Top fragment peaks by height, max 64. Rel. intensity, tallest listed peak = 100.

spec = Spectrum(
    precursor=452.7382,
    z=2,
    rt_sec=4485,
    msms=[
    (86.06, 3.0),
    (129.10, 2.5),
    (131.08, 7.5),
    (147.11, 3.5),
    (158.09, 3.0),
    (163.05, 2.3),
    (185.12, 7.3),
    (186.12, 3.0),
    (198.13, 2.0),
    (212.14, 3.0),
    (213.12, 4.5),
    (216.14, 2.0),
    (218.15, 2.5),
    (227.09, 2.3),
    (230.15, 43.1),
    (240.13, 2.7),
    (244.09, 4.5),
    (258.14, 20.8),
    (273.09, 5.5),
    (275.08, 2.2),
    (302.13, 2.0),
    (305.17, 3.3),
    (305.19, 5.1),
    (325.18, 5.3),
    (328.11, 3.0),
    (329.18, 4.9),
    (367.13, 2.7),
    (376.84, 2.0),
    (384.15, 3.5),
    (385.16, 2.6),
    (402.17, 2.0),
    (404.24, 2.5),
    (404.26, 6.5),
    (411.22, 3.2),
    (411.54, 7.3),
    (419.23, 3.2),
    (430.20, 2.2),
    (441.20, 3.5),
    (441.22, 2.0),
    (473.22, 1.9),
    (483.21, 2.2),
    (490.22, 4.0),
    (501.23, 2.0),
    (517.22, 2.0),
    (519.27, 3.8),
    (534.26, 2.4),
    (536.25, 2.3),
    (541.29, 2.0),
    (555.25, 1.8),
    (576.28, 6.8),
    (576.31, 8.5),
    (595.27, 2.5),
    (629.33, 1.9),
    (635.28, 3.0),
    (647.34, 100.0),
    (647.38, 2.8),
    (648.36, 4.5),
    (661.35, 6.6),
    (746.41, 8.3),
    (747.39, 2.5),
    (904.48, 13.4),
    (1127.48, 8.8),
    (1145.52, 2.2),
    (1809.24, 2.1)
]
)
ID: [Carbamidomethyl]-TVAGDVSAK
Assignment confidence: moderate
Neutral mass: 903.462 Da
Marked peaks:
129.10  y(1)-H2O
131.08  a(1)
147.11  y(1)
218.15  y(2)
230.15  a(2)
240.13  b(2)-H2O
244.09  internal AGD
258.14  b(2)
302.13  internal DVS
329.18  b(3)
404.26  y(4)
501.23  b(5)
519.27  y(5)
576.31  y(6)
629.33  y(7)-H2O
647.34  y(7)
746.41  y(8)

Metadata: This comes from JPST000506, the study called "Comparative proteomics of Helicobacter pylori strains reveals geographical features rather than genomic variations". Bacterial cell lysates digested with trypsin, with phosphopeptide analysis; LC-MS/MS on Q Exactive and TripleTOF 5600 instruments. Digest: trypsin.